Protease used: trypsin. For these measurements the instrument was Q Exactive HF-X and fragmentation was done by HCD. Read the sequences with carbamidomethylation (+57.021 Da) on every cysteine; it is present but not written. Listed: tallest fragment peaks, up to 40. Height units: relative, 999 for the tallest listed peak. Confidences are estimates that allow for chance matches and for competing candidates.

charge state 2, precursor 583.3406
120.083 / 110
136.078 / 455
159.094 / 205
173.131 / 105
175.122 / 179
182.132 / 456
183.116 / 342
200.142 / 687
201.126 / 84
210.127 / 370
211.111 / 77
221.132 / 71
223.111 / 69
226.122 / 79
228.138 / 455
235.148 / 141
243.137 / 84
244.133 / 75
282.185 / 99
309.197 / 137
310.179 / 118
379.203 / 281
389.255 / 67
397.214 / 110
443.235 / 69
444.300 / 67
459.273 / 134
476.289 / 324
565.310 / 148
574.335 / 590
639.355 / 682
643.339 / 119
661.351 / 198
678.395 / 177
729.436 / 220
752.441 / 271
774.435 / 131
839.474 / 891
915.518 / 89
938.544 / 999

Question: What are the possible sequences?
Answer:
- QVVSLYSLTR 99%

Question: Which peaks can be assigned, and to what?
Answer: imm. Y at 136.078 | internal-SL-28 at 173.131 | y1 at 175.122 | internal-SL-18 at 183.116 | a2 at 200.142 | internal-SL at 201.126 | b2-18 at 210.127 | b2-17 at 211.111 | b2 at 228.138 | b3-18 at 309.197 | b3-17 at 310.179 | y3 at 389.255 | b4-17 at 397.214 | y4 at 476.289 | p-18(2+) at 574.335 | y5 at 639.355 | y6 at 752.441 | y7 at 839.474 | y8 at 938.544

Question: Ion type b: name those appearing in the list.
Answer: b2.

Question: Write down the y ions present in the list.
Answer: y1, y3, y4, y5, y6, y7 and y8.

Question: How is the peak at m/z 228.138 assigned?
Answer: The m/z 228.138 peak is b2, meaning the first 2 residues (QV), charge 1+.